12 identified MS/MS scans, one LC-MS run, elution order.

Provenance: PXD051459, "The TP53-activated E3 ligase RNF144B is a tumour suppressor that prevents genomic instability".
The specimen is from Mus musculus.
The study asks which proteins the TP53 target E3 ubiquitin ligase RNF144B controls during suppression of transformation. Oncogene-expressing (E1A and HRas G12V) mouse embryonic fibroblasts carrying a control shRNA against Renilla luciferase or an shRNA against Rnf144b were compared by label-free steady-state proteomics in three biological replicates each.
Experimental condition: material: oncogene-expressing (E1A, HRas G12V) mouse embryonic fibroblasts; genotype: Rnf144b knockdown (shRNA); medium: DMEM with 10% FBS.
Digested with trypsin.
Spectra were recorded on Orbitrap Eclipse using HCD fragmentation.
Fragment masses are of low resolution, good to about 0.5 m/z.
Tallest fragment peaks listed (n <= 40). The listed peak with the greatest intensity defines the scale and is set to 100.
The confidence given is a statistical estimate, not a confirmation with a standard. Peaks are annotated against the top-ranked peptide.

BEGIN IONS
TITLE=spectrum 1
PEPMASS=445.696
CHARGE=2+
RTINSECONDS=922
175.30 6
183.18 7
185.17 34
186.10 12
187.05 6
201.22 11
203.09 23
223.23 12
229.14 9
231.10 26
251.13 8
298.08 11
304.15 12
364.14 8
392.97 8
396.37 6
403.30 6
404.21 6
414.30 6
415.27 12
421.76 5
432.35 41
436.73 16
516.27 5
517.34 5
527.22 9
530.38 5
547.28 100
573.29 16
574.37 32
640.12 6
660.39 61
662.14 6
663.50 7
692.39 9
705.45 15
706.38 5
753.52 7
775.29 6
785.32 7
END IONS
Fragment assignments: {"175.30": "y1", "203.09": "a2", "231.10": "b2", "304.15": "y2", "414.30": "y3-H2O", "415.27": "y3-NH3", "432.35": "y3", "436.73": "prec-H2O++", "547.28": "y4", "660.39": "y5", "775.29": "y6"}
Proposed sequence: DDLDQER - near certain
Modified residues: none; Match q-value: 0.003; Measured neutral mass: 889.377 Da

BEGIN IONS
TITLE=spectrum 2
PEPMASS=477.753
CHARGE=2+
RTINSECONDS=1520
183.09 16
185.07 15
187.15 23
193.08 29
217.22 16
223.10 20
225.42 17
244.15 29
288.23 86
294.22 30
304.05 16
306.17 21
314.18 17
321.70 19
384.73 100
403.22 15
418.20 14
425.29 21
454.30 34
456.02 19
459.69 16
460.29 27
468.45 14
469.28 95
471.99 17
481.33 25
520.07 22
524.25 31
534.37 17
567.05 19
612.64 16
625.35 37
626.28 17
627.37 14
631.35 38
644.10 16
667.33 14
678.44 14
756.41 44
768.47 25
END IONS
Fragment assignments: {"187.15": "b2", "288.23": "y2", "306.17": "b3-H2O", "384.73": "y6++", "403.22": "y3", "534.37": "b5-H2O", "631.35": "y5", "667.33": "b6", "768.47": "y6"}
Proposed sequence: SVHIDDLR - very likely
Modified residues: none; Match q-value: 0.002; Measured neutral mass: 953.491 Da

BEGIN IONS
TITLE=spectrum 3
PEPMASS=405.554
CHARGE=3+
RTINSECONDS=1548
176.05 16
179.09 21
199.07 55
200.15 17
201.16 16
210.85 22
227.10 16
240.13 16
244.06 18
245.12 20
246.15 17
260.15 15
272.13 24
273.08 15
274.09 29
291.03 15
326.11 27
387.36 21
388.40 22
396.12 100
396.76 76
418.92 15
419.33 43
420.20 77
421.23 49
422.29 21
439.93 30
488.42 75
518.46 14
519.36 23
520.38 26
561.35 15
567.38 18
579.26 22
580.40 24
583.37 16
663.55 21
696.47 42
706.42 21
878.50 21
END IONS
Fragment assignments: {"240.13": "b3", "244.06": "b6-H2O++", "272.13": "y2", "326.11": "y9+++", "387.36": "b8++", "439.93": "y8++", "488.42": "y9++", "561.35": "y5-H2O", "579.26": "y5", "878.50": "y8"}
Proposed sequence: APAPPAMHAVPR - near certain
Modified residues: none; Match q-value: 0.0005; Measured neutral mass: 1213.640 Da

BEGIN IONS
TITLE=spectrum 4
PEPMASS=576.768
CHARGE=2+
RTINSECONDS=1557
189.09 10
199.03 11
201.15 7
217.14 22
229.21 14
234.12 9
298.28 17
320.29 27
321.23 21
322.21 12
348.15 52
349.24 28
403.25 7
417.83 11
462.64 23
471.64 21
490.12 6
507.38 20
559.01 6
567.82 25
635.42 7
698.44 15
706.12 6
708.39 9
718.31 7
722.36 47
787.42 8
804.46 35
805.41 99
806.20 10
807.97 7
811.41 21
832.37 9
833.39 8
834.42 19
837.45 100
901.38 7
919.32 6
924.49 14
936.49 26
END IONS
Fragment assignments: {"189.09": "a2", "199.03": "b2-H2O", "217.14": "b2", "298.28": "b3-H2O", "322.21": "y2", "403.25": "a4", "507.38": "y4", "567.82": "prec-H2O++", "635.42": "y5", "722.36": "y6", "837.45": "y7", "919.32": "y8-NH3", "936.49": "y8"}
Proposed sequence: DTVDSQGQFR - near certain
Modified residues: none; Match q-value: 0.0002; Measured neutral mass: 1151.521 Da

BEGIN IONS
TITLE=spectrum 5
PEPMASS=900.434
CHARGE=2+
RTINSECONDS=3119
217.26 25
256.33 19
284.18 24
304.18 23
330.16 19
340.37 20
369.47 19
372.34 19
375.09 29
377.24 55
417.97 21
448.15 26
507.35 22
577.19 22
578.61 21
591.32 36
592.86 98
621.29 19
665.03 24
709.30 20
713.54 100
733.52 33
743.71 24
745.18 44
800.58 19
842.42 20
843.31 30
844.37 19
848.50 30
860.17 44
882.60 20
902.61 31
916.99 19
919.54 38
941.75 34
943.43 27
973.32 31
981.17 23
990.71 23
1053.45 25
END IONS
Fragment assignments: {"256.33": "b3-H2O", "375.09": "b4", "377.24": "y3", "592.86": "y12++", "621.29": "y13++", "665.03": "y14++", "713.54": "b8 or y15++", "733.52": "y7", "848.50": "y8", "919.54": "y9", "990.71": "y10"}
Proposed sequence: ASDTPSGPPAADTVGVAMR - near certain
Modified residues: none; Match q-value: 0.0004; Measured neutral mass: 1798.853 Da

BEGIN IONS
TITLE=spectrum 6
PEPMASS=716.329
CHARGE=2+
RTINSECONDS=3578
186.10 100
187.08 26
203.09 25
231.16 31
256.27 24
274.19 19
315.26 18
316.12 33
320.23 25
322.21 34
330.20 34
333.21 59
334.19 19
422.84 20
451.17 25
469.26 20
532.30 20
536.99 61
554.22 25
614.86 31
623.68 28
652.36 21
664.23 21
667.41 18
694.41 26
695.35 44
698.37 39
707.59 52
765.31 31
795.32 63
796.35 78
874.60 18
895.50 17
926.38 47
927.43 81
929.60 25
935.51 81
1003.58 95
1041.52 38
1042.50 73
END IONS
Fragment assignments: {"469.26": "a4", "536.99": "y9++ or y4", "554.22": "b5", "652.36": "y5", "667.41": "b6", "707.59": "prec-H2O++", "765.31": "y6", "895.50": "b8", "935.51": "y8"}
Proposed sequence: DEDHGILDQFSR - very likely
Modified residues: none; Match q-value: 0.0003; Measured neutral mass: 1430.643 Da

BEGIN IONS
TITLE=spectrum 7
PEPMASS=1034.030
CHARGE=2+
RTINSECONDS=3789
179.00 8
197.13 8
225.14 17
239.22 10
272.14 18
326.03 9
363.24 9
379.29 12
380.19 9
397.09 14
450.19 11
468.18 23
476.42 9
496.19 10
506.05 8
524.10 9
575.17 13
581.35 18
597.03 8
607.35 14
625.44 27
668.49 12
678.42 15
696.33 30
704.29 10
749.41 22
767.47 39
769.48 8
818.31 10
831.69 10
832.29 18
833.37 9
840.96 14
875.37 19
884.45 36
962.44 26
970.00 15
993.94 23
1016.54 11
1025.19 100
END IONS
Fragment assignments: {"272.14": "a2", "476.42": "y4", "496.19": "a4", "524.10": "b4", "575.17": "y5", "607.35": "b5-H2O", "625.44": "b5", "678.42": "b6-H2O", "696.33": "b6", "704.29": "y6", "749.41": "b7-H2O", "767.47": "b7", "840.96": "y15++", "884.45": "y16++", "962.44": "y8", "1025.19": "prec-H2O++"}
Proposed sequence: WLSHTAAPQIEEEVSLTR - near certain
Modified residues: none; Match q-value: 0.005; Measured neutral mass: 2066.045 Da

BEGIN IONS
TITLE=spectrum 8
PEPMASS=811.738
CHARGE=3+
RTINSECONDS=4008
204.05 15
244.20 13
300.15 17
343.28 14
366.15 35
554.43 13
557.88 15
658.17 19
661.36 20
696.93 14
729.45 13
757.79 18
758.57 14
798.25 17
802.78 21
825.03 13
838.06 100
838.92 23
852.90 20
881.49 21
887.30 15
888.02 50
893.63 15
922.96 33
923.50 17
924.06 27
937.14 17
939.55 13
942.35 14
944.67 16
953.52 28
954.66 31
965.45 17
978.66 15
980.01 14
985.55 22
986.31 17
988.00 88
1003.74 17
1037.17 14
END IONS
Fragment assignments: {"343.28": "y3", "729.45": "y13++", "757.79": "y14++", "838.06": "y15++", "887.30": "y16++", "893.63": "y8", "922.96": "y17++", "978.66": "y18-H2O++", "1037.17": "y19++ or b19-H2O++"}
Proposed sequence: WSSVEAVC(cam)GYGSQEALPLRPAR - very likely
Modified residues: carbamidomethylation on C8; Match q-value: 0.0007; Measured neutral mass: 2432.192 Da

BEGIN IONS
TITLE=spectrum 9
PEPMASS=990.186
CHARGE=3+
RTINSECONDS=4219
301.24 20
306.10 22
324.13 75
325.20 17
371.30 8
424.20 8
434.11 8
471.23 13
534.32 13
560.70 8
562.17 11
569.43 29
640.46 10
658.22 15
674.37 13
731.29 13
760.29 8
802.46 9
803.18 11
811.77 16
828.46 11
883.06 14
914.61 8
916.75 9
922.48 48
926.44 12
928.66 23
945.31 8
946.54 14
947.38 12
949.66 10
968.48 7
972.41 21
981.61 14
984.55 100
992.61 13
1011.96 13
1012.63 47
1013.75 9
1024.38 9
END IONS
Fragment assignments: {"306.10": "b3-H2O", "324.13": "b3", "471.23": "y8++", "534.32": "b5", "562.17": "y5", "569.43": "y10++", "674.37": "y12++ or y6-NH3", "731.29": "y13++", "760.29": "b20+++", "802.46": "b14-H2O++", "811.77": "b14++", "828.46": "y7", "916.75": "b16++", "922.48": "b8", "984.55": "prec-H2O+++", "1024.38": "y18++"}
Proposed sequence: EGHPIYPQLRPGYIPIPVLHEGSENR - very likely
Modified residues: none; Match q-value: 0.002; Measured neutral mass: 2967.536 Da

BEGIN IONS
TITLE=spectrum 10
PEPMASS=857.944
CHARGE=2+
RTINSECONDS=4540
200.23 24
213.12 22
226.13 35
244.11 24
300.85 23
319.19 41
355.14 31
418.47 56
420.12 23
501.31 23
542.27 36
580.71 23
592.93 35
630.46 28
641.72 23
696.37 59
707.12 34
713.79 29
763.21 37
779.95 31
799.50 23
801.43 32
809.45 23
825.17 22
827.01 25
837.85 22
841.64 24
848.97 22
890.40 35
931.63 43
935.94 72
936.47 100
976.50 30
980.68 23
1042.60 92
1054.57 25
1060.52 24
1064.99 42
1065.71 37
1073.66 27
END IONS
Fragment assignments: {"226.13": "b2-NH3", "244.11": "y2-H2O", "319.19": "y3", "355.14": "b3-NH3", "542.27": "b5", "630.46": "y6", "848.97": "prec-H2O++", "1042.60": "y9"}
Proposed sequence: KNEGLMWPELVVGDK - very likely
Modified residues: none; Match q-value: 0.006; Measured neutral mass: 1713.873 Da

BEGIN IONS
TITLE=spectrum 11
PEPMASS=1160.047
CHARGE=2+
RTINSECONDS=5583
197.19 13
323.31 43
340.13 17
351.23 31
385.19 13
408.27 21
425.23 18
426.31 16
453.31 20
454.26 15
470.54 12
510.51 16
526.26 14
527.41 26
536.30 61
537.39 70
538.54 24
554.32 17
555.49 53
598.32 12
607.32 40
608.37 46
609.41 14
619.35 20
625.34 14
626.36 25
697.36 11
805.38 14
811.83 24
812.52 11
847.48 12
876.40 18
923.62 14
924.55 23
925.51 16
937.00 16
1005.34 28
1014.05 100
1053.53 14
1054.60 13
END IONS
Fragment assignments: {"526.26": "b5-H2O", "619.35": "y5", "625.34": "b6-H2O", "805.38": "y6", "847.48": "b8", "876.40": "y7", "937.00": "y17++", "1005.34": "y8", "1014.05": "y19++"}
Proposed sequence: EYPGPVGFAGPELEAWGNWSR - very likely
Modified residues: none; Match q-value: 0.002; Measured neutral mass: 2318.079 Da

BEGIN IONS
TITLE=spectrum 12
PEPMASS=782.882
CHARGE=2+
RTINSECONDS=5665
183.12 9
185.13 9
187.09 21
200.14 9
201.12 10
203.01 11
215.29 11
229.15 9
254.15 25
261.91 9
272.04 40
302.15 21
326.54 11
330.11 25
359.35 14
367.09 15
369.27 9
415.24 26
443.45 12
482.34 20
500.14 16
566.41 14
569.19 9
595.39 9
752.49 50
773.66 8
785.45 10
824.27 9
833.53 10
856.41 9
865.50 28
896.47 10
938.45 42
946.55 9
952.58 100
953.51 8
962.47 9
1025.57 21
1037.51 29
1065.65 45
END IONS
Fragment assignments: {"302.15": "b2", "415.24": "b3", "824.27": "y6", "938.45": "y7", "1037.51": "y8"}
Proposed sequence: WDLLVNFLDC(cam)NR - very likely
Modified residues: carbamidomethylation on C10; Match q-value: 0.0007; Measured neutral mass: 1563.749 Da